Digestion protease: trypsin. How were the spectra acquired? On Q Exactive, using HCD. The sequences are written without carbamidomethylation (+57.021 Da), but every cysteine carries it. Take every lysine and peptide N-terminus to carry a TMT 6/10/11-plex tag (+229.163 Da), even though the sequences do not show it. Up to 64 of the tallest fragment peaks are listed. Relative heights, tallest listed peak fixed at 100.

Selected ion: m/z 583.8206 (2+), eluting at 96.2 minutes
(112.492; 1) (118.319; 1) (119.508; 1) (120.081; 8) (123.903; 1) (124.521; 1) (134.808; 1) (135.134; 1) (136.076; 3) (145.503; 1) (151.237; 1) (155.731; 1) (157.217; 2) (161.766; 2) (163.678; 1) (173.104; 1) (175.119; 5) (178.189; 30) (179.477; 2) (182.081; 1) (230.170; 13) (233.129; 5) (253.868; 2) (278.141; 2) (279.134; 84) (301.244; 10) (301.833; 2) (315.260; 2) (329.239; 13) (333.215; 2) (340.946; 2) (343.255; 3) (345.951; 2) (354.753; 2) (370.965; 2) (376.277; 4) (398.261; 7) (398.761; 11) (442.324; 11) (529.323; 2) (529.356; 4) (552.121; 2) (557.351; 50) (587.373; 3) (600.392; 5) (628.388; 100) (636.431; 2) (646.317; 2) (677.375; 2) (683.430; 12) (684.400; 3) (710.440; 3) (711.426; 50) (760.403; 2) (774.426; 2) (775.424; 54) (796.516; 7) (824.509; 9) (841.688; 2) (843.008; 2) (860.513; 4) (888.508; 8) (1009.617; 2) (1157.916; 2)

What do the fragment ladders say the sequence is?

Precursor (2+) at m/z 583.8206: neutral mass 1165.627 Da.

The b ions, taken from the N-terminus, build up from a proton (1.007):
b1 329.239: +328.232 = V with the terminal +229.16
b2 442.324: +113.085 = L/I
b3 557.351: +115.027 = D
b4 628.388: +71.037 = A
b5 775.424: +147.036 = M(+15.99)
b6 888.508: +113.084 = L/I
Mass difference, last b ion to MH+ minus H2O: 260.12 = tentatively L/I + M(+15.99), or P + Y, order unknown

What the steps support is VLDAM[+15.9949]L[260.12]; they leave the rest open. Any L could be I.

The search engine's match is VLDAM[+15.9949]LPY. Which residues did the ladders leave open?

260.12: PY, 260.116 by calculation
The whole peptide comes to 1165.626 Da, against 1165.627 measured.

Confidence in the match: 0.99
Ion assignments:
182.081 y1
279.134 y2
329.239 b1
442.324 b2
557.351 b3
628.388 b4
775.424 b5
888.508 b6
711.426 b5-CH4SO
824.509 b6-CH4SO
301.244 a1
529.356 a3
600.392 a4
860.513 a6
136.076 imm. Y
230.170 whole tag